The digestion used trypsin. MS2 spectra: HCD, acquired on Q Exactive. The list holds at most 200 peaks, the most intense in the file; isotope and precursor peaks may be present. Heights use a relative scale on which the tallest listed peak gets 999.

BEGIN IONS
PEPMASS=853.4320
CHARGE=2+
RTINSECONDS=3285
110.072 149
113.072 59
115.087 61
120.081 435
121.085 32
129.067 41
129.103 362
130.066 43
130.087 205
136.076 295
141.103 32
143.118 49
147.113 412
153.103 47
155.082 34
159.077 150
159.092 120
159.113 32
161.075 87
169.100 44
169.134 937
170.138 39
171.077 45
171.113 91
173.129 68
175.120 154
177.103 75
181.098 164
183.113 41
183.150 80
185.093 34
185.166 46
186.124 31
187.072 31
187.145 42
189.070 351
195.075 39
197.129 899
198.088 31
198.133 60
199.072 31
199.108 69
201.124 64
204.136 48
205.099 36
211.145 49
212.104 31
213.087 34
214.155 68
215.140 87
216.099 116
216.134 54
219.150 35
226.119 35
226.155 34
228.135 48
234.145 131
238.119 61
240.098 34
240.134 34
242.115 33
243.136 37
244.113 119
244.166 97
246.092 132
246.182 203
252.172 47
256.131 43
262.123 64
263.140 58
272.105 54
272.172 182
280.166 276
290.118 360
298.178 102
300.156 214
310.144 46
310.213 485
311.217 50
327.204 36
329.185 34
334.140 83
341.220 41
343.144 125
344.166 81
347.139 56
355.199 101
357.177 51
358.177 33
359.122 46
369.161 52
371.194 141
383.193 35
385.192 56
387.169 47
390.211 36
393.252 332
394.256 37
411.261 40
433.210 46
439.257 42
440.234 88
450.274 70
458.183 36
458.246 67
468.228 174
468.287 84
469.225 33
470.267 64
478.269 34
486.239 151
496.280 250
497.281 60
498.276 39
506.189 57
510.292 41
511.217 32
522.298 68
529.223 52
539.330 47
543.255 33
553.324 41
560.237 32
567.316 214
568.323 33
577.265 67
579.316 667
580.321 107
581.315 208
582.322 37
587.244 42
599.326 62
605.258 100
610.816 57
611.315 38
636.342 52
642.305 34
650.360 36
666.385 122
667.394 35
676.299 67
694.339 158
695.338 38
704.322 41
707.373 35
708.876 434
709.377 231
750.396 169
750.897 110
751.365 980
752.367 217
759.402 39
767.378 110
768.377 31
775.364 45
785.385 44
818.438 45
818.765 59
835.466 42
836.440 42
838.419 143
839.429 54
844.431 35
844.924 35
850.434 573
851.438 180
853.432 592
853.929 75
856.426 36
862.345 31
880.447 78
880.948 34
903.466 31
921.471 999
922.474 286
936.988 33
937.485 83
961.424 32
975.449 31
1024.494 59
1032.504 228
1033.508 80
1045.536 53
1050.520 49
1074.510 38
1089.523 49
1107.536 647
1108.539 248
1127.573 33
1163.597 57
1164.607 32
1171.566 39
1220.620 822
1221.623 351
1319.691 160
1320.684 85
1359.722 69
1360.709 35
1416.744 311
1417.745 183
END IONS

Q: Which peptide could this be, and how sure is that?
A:
1) MGTPVLE[Carbamidomethyl]AVGDGEFVK (prob. 90%)

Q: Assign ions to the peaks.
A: 147.113 [y1] | 246.182 [y2] | 393.252 [y3] | 522.298 [y4] | 579.316 [y5] | 694.339 [y6] | 751.365 [y7] | 850.434 [y8] | 921.471 [y9] | 1107.536 [y10] | 1220.620 [y11] | 610.816 [y11(2+)] | 1319.691 [y12] | 1416.744 [y13] | 708.876 [y13(2+)] | 759.402 [y14(2+)] | 189.070 [b2] | 290.118 [b3] | 387.169 [b4] | 486.239 [b5] | 599.326 [b6] | 785.385 [b7] | 856.426 [b8] | 129.103 [y1-H2O] | 130.087 [y1-NH3] | 903.466 [y9-H2O] | 1089.523 [y10-H2O] | 750.396 [y14-H2O(2+)] | 272.105 [b3-H2O] | 369.161 [b4-H2O] | 468.228 [b5-H2O] | 581.315 [b6-H2O] | 767.378 [b7-H2O] | 838.419 [b8-H2O] | 937.485 [b9-H2O] | 161.075 [a2] | 262.123 [a3] | 458.246 [a5] | 844.431 [prec-H2O(2+)] | 853.432 [prec(2+)] | 143.118 [internal AV-CO] | 159.077 [internal GT] | 169.134 [internal PV-CO] | 171.113 [internal AV] | 181.098 [internal TP-H2O] | 187.072 [internal GE] | 197.129 [internal PV] | 199.108 [internal TP] | 228.135 [internal AVG] | 238.119 [internal GTP-H2O] | 256.131 [internal GTP] | 280.166 [internal TPV-H2O] | 298.178 [internal TPV] | 300.156 [internal LE[Carbamidomethyl]] | 310.213 [internal PVL] | 334.140 [internal GEF] | 355.199 [internal GTPV] | 357.177 [internal E[Carbamidomethyl]AV] | 359.122 [internal GDGE] | 371.194 [internal LE[Carbamidomethyl]A] | 411.261 [internal TPVL] | 433.210 [internal GEFV] | 496.280 [internal PVLE[Carbamidomethyl]] | 567.316 [internal PVLE[Carbamidomethyl]A] | 666.385 [internal PVLE[Carbamidomethyl]AV] | 120.081 [Imm-F] | 121.085 [Imm-F M+1] | 170.138 [internal PV-CO M+1] | 198.133 [internal PV M+1] | 311.217 [internal PVL M+1] | 394.256 [y3 M+1] | 497.281 [internal PVLE[Carbamidomethyl] M+1] | 568.323 [internal PVLE[Carbamidomethyl]A M+1] | 580.321 [y5 M+1] | 582.322 [b6-H2O M+1] | 611.315 [y11(2+) M+1] | 667.394 [internal PVLE[Carbamidomethyl]AV M+1] | 695.338 [y6 M+1] | 709.377 [y13(2+) M+1] | 750.897 [y14-H2O(2+) M+1] | 752.367 [y7 M+1] | 768.377 [b7-H2O M+1] | 839.429 [b8-H2O M+1] | 851.438 [y8 M+1] | 853.929 [prec(2+) M+1] | 922.474 [y9 M+1] | 1108.539 [y10 M+1] | 1221.623 [y11 M+1] | 1320.684 [y12 M+1] | 1417.745 [y13 M+1]

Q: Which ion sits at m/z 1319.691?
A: The peak at m/z 1319.691 belongs to y12, i.e. the last 12 residues (VLEAVGDGEFVK), charge 1+.

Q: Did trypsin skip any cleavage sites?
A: No missed sites.

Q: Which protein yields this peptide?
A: Phosphoenolpyruvate carboxykinase, cytosolic [GTP] (PCK1, P35558), residues 176 to 191.

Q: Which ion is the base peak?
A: Ion y9 is the peak at m/z 921.471: the last 9 residues (AVGDGEFVK), charge 1+.